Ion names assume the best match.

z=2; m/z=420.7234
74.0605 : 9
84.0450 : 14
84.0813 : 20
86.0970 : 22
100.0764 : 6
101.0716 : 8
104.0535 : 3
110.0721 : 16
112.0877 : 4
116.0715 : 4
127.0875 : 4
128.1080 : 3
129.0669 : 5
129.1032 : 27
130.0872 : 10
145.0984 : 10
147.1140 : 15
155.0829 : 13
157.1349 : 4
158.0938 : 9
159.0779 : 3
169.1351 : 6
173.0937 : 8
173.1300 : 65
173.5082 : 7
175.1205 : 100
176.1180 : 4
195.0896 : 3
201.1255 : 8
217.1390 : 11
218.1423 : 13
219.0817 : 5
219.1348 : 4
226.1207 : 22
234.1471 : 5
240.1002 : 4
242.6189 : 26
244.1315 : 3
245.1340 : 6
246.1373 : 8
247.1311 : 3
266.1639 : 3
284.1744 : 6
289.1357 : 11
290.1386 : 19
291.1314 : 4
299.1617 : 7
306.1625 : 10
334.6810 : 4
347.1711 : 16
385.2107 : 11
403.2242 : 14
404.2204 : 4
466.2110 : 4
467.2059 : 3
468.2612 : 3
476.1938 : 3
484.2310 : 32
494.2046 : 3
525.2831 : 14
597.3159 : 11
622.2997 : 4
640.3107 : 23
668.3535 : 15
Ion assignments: 175.12: y1; 347.17: y3; 484.23: y4; 242.62: y4++; 597.32: y5; 299.16: y5++; 668.35: y6; 334.68: y6++; 173.09: b2; 244.13: b3; 158.09: y1-NH3; 467.21: y4-NH3; 155.08: b2-H2O; 226.12: b3-H2O; 145.10: a2; 195.09: HG internal; 74.06: imm T; 86.10: imm L/I; 110.07: imm H; 112.09: imm R-NH3
Peptide call: ATAIHGDR (99%)
Formula: C34H57N13O12
Intensity explained: 45%
Backbone bonds with an ion: 5 of 7
Measured neutral mass: 839.432 Da

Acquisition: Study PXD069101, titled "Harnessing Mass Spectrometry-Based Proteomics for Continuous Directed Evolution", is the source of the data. The sample was taken from Saccharomyces cerevisiae. Yeast OrthoRep populations carrying the Arabidopsis methionine synthases AtMS1 or AtMS2 were continuously evolved under rising selenomethionine in methionine-free medium. Label-free untargeted proteomics compared evolved with unevolved (starter) populations of each enzyme to assess target enzyme abundance and host methionine metabolic adaptation. The sample: method: nano C18 LC, Orbitrap Fusion DDA, label-free. The proteins were cleaved with trypsin. MS2 fragmentation method: HCD.